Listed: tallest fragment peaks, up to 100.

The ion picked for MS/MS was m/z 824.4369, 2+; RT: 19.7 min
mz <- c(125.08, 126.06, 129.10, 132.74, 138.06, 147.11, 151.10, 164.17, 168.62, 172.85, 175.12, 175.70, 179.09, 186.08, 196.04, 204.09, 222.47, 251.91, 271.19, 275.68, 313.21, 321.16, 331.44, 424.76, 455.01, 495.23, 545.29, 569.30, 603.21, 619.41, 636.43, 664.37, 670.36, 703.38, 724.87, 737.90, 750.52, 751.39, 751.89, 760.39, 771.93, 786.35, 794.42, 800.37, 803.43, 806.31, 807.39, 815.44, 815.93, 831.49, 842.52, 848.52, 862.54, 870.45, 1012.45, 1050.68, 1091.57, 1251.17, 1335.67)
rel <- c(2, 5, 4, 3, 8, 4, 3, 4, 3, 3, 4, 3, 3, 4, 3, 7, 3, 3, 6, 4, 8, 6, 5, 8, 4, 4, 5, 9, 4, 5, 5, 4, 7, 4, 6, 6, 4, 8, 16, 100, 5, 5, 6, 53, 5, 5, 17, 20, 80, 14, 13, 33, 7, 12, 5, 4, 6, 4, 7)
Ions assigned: 147.11 is y1 +K | 321.16 is y2 +C(pam) | 495.23 is y4 +SS | 800.37 is y7 +GTF | 1012.45 is y9 +PD | 1335.67 is y12 +PLL | 313.21 is b2 +RR | 636.43 is b5 +PLL | 848.52 is b7 +PD | 424.76 is b7++ | 664.37 is b12++ | 751.39 is b13++ +C(pam) | 129.10 is y1-H2O | 619.41 is b5-NH3 | 831.49 is b7-NH3 | 815.44 is precursor-H2O++ | 815.93 is precursor-NH3++
Suggested sequence: RRPLLPDGTFSSC(pam)K 40%; alternatively something else 60%
Observed mass: 1646.859 Da

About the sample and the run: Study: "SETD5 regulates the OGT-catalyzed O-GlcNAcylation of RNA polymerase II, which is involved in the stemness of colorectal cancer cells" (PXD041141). Sample: Homo sapiens. The study asks how SETD5 drives stemness of colorectal cancer cells and whether it mediates OGT-catalyzed O-GlcNAcylation of RNA polymerase II. For mass spectrometry, Flag-tagged SETD5 was expressed in HEK293T cells together with OGT under OGA inhibitor (Thiamet-G) treatment, immunoprecipitated, and gel-digested to map its O-GlcNAcylation sites. Experimental condition: strain: HEK293T; material: cells, anti-FLAG immunoprecipitate (SETD5 gel band); genotype: Flag-SETD5 and OGT overexpression; treatment: Thiamet-G (OGA inhibitor); extract: anti-FLAG immunoprecipitation, in-gel tryptic digest. Enzyme: trypsin. Instrument: Orbitrap Fusion Lumos, HCD.